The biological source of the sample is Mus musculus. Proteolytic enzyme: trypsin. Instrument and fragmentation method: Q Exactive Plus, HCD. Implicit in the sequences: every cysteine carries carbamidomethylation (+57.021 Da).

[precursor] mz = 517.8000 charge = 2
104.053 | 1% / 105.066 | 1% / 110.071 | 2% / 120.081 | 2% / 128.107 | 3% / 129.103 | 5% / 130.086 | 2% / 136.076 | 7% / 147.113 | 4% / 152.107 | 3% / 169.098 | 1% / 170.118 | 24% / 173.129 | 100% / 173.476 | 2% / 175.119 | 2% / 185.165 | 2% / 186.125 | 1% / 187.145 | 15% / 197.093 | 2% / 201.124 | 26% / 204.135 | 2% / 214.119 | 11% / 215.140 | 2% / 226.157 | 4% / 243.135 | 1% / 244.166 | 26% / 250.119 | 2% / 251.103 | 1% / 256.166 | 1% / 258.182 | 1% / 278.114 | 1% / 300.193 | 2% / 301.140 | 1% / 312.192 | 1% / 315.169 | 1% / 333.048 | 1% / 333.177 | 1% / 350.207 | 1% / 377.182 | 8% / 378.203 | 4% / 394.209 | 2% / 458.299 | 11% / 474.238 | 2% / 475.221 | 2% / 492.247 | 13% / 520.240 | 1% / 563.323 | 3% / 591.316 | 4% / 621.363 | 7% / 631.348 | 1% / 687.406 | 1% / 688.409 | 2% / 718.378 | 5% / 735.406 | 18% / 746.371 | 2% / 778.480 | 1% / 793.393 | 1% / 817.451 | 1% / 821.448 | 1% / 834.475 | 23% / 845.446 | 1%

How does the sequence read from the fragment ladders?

Charge 2+ and m/z 517.8000 put the neutral mass of the precursor at 1033.585 Da.

Beginning at water plus a proton (19.018), read the y ions from the C-terminus:
y1 147.113: +128.095 = K
y2 244.166: +97.053 = P
y? 458.299: +214.133 = a gap, perhaps L/I + T
y? 621.363: +163.064 = Y
y? 735.406: +114.043 = N
y? 834.475: +99.069 = V
The gap from the last y ion to the whole peptide (MH+) is 200.12, which corresponds to a gap, perhaps L/I + S, or T + V

b series (read from the N-terminus; start 1.007, a proton):
b2 201.124: +200.117 = a gap, perhaps L/I + S, or T + V
b3 300.193: +99.069 = V

What the steps support is <200.117>VNY<214.133>PK; they leave the rest open.

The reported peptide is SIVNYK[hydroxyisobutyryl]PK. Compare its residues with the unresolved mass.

SI weighs 200.116, for the gap of 200.117.
K[hydroxyisobutyryl] weighs 214.132, for the gap of 214.133.
Peptide mass: 1033.581 Da (calculated).

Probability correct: 0.90
Assignments: {"147.113": "y(1)", "244.166": "y(2)", "458.299": "y(3)", "621.363": "y(4)", "735.406": "y(5)", "834.475": "y(6)", "201.124": "b(2)", "300.193": "b(3)", "129.103": "y(1)-18", "130.086": "y(1)-17", "226.157": "y(2)-18", "718.378": "y(5)-17", "817.451": "y(6)-17", "173.129": "a(2)", "186.125": "int(VN-28)", "214.119": "int(VN)", "250.119": "int(NY-28)", "278.114": "int(NY)", "312.192": "int(K[hydroxyisobutyryl]P)", "350.207": "int(YK[hydroxyisobutyryl]-28)", "377.182": "int(VNY)", "378.203": "int(YK[hydroxyisobutyryl])", "492.247": "int(NYK[hydroxyisobutyryl])", "591.316": "int(VNYK[hydroxyisobutyryl])", "136.076": "immonium Y"}